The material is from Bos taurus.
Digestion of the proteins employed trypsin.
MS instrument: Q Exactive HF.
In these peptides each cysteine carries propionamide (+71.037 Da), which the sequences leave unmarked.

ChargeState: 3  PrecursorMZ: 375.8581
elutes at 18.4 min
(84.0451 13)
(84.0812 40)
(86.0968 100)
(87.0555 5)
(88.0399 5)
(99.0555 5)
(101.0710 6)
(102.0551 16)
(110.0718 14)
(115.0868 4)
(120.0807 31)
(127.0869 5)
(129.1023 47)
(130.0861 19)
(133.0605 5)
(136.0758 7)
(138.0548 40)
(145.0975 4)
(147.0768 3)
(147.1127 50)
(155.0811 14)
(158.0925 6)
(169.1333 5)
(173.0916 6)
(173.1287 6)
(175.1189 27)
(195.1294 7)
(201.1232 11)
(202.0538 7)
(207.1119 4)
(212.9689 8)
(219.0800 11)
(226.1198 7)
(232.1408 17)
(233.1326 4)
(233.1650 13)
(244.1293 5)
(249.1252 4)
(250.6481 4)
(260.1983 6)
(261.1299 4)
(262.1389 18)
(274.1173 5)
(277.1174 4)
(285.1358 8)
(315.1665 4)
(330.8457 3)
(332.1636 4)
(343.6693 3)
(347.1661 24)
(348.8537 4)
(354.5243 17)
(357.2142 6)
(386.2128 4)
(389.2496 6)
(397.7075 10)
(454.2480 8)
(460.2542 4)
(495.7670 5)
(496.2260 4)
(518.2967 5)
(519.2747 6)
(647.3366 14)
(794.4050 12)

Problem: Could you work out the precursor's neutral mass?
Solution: By the relation M = (m/z − 1.00728) × 3, M is 1124.552 Da.

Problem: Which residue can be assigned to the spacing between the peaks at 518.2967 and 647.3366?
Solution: The spacing of 129.0399 matches glutamate (E), whose residue mass is 129.0426.

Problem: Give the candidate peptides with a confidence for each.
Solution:
- AM(ox)LFEENKK 99%

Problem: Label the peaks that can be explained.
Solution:
E-18 immonium	84.0451
K-17 immonium	84.0812
L/I immonium	86.0968
N immonium	87.0555
E immonium	102.0551
F immonium	120.0807
y1-18	129.1023
y1-17	130.0861
y1	147.1127
b2-64	155.0811
y3^2+	195.1294
b2	219.0800
y4-18^2+	250.6481
y5-18^2+	315.1665
b3	332.1636
precursor-64^3+	354.5243
y3	389.2496
y6^2+	397.7075
y7^2+	454.2480
y4	518.2967
y5	647.3366
y6	794.4050

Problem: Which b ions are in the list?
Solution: b2 and b3.